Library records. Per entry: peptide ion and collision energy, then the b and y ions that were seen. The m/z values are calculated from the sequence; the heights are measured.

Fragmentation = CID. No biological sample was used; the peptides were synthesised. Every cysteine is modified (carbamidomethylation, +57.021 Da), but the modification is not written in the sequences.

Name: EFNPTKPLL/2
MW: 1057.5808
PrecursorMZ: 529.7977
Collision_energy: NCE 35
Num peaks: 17
245.186 4 y2+
277.118 13 b2+
334.721 31 y6++
342.239 90 y3+
391.161 17 b3+
391.742 31 y7++
407.708 1 b7++
464.250 10 b8++
465.276 5 y8++
470.334 25 y4+
571.381 40 y5+
589.262 3 b5+
668.434 100 y6+
717.357 17 b6+
782.477 31 y7+
814.409 2 b7+
927.493 7 b8+

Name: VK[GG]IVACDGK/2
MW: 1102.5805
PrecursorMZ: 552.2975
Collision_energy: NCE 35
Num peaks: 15
204.134 10 y2+
275.618 2 y5++
319.161 7 y3+
325.152 3 y6++
342.214 19 b2+
450.734 1 b7++
455.298 24 b3+
479.192 13 y4+
502.763 21 y8++
625.403 6 b5+
649.297 44 y6+
762.381 100 y7+
785.434 3 b6+
900.461 14 b7+
957.482 4 b8+

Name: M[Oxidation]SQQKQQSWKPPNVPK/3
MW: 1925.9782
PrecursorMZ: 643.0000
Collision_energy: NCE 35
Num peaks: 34
244.166 35 y2+
310.147 3 b5++
326.195 13 y6++
343.234 6 y3+
363.133 10 b3+
390.242 10 y7++
438.206 6 b7++
457.277 13 y4+
481.722 6 b8++
483.282 10 y8++
491.192 16 b4+
526.798 10 y9++
554.330 29 y5+
574.761 13 b9++
590.827 19 y10++
619.287 13 b5+
651.382 100 y6+
654.857 6 y11++
687.335 6 b11++
718.904 26 y12++
735.862 10 b12++
747.345 13 b6+
779.477 32 y7+
782.933 32 y13++
792.883 26 b13++
842.417 90 b14++
846.963 13 y14++
875.404 16 b7+
890.479 23 y15++
962.436 16 b8+
965.557 13 y8+
1052.589 13 y9+
1148.515 26 b9+
1276.610 6 b10+

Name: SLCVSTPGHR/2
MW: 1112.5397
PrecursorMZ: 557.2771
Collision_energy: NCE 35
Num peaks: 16
175.119 2 y1+
201.123 5 b2+
312.178 1 y2+
361.154 22 b3+
369.199 18 y3+
457.219 94 y8++
460.222 11 b4+
466.252 66 y4+
513.761 3 y9++
547.254 5 b5+
567.300 22 y5+
648.302 3 b6+
654.332 100 y6+
753.400 47 y7+
913.431 21 y8+
939.435 5 b9+

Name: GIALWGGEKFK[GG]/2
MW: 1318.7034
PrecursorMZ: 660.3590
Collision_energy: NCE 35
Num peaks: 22
242.150 18 b3+
261.156 16 y1+
355.234 12 b4+
390.206 1 y6++
408.224 19 y2+
483.246 9 y7++
530.285 7 b10++
536.319 15 y3+
539.788 15 y8++
541.313 35 b5+
575.306 15 y9++
598.335 14 b6+
631.848 22 y10++
665.362 1 y4+
722.383 28 y5+
779.405 100 y6+
784.399 8 b8+
912.494 11 b9+
965.484 67 y7+
1059.562 28 b10+
1078.568 6 y8+
1149.605 2 y9+

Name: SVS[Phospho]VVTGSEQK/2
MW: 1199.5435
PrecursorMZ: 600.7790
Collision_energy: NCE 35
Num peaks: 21
187.108 10 b2+
275.171 6 y2+
354.106 7 b3+
374.695 3 y7++
404.214 8 y3+
424.230 2 y8++
453.174 10 b4+
491.246 13 y4+
507.729 12 y9++
548.267 65 y5+
552.243 100 b5+
557.263 11 y10++
649.315 93 y6+
653.291 8 b6+
710.312 3 b7+
748.384 89 y7+
797.344 3 b8+
847.452 10 y8+
926.387 4 b9+
1014.450 38 y9+
1054.445 6 b10+